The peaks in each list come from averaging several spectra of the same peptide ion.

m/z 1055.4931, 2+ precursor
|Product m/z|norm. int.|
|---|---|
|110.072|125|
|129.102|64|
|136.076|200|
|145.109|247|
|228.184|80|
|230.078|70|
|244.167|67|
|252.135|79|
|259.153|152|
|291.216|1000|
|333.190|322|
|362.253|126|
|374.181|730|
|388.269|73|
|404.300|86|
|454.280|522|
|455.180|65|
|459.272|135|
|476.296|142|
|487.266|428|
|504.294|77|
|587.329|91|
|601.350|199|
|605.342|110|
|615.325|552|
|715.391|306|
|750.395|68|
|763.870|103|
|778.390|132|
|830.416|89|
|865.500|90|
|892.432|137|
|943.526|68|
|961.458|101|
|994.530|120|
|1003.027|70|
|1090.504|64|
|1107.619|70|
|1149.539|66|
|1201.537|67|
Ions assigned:
* 291.22 = y(1) +K[iTRAQ4plex]
* 454.28 = y(2) +Y
* 601.35 = y(3) +F
* 715.39 = y(4) +N
* 830.42 = y(5) +D
* 961.46 = y(6) +M
* 1090.50 = y(7) +E
* 259.15 = b(1) +[iTRAQ4plex]-N
* 374.18 = b(2) +D
* 487.27 = b(3) +L
* 615.33 = b(4) +Q
* 778.39 = b(5) +Y
* 892.43 = b(6) +N
* 1149.54 = b(8) +QE
* 1201.54 = y(8)-NH3
* 459.27 = a(3)
* 587.33 = a(4)
* 750.40 = a(5)
* 230.08 = DN internal
* 136.08 = imm(Y)
* 145.11 = tag ion
Peptide call: [iTRAQ4plex]-NDLQYNQEMDNFYK[iTRAQ4plex], 0.99
Mods: an iTRAQ 4-plex tag on the N-terminus and an iTRAQ 4-plex tag on K14; Molecular formula: C87[13C]6H136N22[15N]2O30S; Calculated mass: 2108.9717 Da; Matched intensity: 73%; Bonds covered: 13 of 13; Order taken from the database: none

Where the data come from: The biological source of the sample is Plasmodium falciparum. The spectra were recorded with HCD fragmentation.